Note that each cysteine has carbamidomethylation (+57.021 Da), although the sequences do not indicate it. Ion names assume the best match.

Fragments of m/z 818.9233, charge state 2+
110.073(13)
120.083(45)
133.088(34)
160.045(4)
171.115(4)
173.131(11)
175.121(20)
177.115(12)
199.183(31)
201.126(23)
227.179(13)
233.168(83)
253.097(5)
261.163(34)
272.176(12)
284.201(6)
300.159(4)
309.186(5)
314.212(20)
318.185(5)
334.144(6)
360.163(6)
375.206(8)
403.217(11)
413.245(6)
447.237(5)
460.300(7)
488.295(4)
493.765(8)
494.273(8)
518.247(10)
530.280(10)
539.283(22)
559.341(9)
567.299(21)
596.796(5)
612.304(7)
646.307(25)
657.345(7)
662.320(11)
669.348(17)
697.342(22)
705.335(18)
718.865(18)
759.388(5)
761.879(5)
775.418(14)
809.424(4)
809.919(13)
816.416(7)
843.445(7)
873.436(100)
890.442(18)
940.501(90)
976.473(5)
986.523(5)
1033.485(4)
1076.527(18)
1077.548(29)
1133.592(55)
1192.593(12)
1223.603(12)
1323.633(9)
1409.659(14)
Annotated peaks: {"110.07": "imm(H)", "173.13": "a2", "175.12": "y1", "201.13": "b2", "314.21": "b3", "360.16": "internal LMD", "530.28": "y9-H2O 2+", "539.28": "y9 2+", "596.80": "y10 2+", "657.35": "y5", "662.32": "y11 2+", "669.35": "a6", "697.34": "b6", "718.87": "y12 2+", "809.92": "precursor-H2O 2+", "843.45": "y7", "940.50": "y8", "1192.59": "y10", "1323.63": "y11"}
Sequences that fit:
- SLLMDHPSVYGYVR - 99%
Chemical formula: C74H113N19O21S; Calculated monoisotopic mass: 1635.8079 Da; Error: +14.7 ppm; Explained intensity: 31%; Bond coverage: 8 of 13; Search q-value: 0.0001; Protein match: Alpha,alpha-phosphotrehalase (treC, A0A7Z8D0K5); Location: 477-490; Organism: Carnobacterium divergens; Precursor neutral mass: 1635.832 Da; Residues whose order the peaks leave open: S1-L2, S8-V9, Y10-V13

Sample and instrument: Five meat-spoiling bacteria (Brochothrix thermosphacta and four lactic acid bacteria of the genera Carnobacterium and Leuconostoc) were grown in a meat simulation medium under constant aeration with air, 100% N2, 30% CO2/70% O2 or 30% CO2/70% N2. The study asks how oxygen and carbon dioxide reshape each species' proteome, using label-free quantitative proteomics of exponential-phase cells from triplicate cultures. Experimental condition: material: bacterial cells; medium: meat simulation medium; time: exponential growth phase. Protein cleavage by trypsin. Fragmentation was carried out by HCD, with Q Exactive HF-X as the instrument.